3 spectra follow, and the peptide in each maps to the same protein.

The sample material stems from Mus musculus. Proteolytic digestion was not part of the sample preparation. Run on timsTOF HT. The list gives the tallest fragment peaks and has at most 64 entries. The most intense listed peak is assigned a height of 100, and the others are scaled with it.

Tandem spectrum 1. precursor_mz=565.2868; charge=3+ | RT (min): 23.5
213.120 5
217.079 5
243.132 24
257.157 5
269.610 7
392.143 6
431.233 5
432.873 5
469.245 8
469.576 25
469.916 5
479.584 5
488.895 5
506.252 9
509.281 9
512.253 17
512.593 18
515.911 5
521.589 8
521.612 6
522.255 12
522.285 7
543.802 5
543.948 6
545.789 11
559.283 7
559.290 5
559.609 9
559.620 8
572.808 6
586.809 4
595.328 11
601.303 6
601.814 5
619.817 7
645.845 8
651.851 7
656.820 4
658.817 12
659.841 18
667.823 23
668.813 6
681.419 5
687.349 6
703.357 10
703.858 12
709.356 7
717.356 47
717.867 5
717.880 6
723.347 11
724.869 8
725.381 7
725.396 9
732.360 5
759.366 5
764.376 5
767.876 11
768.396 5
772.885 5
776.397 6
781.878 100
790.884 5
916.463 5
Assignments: 781.878 b12++ | 717.356 b11++ | 243.132 y2-H2O+ | 667.823 b10++ | 658.817 b10-H2O++ | 545.789 b8++ | 559.609 parent-NH3+++ | 725.396 y11++ | 559.620 parent-H2O+++ iso1 | 559.283 parent-H2O+++ | 651.851 y10++ | 392.143 b3+ | 601.303 b9-H2O++ | 776.397 b6+ | 759.366 b6-NH3+ | 217.079 a2+ | 772.885 b12-H2O++
Match: DEFQKKWKEDVEL
Confidence: very high, 99%
Also possible: -

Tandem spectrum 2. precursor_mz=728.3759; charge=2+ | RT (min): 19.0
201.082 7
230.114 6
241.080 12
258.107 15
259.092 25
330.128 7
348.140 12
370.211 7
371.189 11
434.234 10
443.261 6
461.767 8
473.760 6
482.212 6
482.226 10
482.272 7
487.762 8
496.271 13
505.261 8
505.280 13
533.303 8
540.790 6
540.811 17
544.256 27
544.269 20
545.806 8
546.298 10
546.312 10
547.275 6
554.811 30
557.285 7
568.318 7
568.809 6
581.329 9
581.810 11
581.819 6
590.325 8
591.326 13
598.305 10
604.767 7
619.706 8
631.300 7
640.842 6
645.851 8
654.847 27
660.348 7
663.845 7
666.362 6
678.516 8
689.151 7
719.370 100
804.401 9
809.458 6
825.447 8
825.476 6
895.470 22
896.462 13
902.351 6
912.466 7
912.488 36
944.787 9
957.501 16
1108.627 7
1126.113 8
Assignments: 719.370 parent-H2O++ | 912.488 b8+ | 554.811 b10++ | 654.847 b12++ | 544.256 y5+ | 259.092 y2-H2O+ | 895.470 b8-NH3+ | 957.501 y9+ | 258.107 b2+ | 505.280 b9++ | 496.271 b9-H2O++ | 241.080 b2-NH3+ | 348.140 y3+ | 371.189 b3+ | 581.810 b11-NH3++ | 546.298 b10-NH3++ | 482.226 b4-NH3+ | 546.312 b10-H2O++ iso1 | 581.329 b11-H2O++ | 825.447 b7+ | 590.325 b11++ | 645.851 b12-H2O++ | 545.806 b10-H2O++ | 330.128 y3-H2O+ | 1108.627 b10+ | 631.300 y6+ | 230.114 a2+
Match: QELQGRLSPVAEE
Confidence: very high, 99%
Also possible: -

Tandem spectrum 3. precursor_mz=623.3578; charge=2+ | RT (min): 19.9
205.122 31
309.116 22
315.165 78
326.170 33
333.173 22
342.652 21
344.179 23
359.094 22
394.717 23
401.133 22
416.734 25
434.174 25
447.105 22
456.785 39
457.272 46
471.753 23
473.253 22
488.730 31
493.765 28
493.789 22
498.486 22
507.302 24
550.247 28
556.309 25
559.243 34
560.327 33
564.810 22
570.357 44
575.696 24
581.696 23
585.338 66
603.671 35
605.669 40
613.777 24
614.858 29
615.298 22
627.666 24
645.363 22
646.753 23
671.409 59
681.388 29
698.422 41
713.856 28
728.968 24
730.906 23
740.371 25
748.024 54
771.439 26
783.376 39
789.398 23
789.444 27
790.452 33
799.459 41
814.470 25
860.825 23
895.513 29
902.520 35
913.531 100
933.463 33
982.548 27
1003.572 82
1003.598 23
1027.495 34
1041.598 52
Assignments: 913.531 b8+ | 1003.572 y9+ | 315.165 y3-H2O+ | 1041.598 b9+ | 457.272 b4+ | 902.520 y8+ | 326.170 b3-H2O+ | 205.122 y2+ | 895.513 b8-H2O+ | 789.444 y7+ | 771.439 y7-H2O+ | 814.470 b7+ | 556.309 b10-NH3++ | 344.179 b3+ | 333.173 y3+ | 493.789 y9-NH3++ | 564.810 b10++
Match: LETLKTQVQSV
Confidence: very high, 99%
Also possible: -

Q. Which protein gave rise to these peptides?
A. Apolipoprotein A-I (Apoa1, Q00623).

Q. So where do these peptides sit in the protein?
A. DEFQKKWKEDVEL (125-137), QELQGRLSPVAEE (158-170), LETLKTQVQSV (243-253).

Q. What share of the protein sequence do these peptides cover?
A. Together they cover 37 out of 264 residues (14%).